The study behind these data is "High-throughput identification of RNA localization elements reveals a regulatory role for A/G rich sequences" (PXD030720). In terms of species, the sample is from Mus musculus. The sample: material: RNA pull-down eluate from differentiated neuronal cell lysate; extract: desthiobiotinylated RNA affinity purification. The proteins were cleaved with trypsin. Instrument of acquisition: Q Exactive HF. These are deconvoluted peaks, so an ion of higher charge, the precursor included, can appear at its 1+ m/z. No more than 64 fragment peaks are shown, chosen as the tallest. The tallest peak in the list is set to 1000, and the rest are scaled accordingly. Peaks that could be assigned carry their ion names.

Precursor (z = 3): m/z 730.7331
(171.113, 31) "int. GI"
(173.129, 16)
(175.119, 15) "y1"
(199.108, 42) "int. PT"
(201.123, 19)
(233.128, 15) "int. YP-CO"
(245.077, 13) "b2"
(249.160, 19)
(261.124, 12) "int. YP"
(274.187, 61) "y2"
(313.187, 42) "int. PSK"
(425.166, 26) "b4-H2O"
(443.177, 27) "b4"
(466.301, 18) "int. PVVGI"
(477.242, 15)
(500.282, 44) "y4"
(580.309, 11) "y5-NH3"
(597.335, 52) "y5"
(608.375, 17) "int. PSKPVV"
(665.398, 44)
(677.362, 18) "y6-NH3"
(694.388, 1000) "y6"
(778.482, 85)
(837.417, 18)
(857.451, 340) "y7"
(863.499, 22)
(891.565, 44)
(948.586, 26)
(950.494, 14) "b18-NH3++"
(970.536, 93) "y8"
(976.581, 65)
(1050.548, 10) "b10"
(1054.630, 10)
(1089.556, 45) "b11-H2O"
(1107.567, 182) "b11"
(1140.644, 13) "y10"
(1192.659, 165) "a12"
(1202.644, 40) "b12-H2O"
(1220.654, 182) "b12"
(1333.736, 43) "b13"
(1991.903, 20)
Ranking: {"EDPTPSKPVVGIIYPPPEVR": "99%"}
Formula: C101H160N24O30; Calculated mass: 2189.1732 Da; Precursor error: +1.9 ppm; Bonds covered: 11 of 19; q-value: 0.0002; Order not shown by the fragments: E1-D2, P3-T4, P5-V10, P17-E18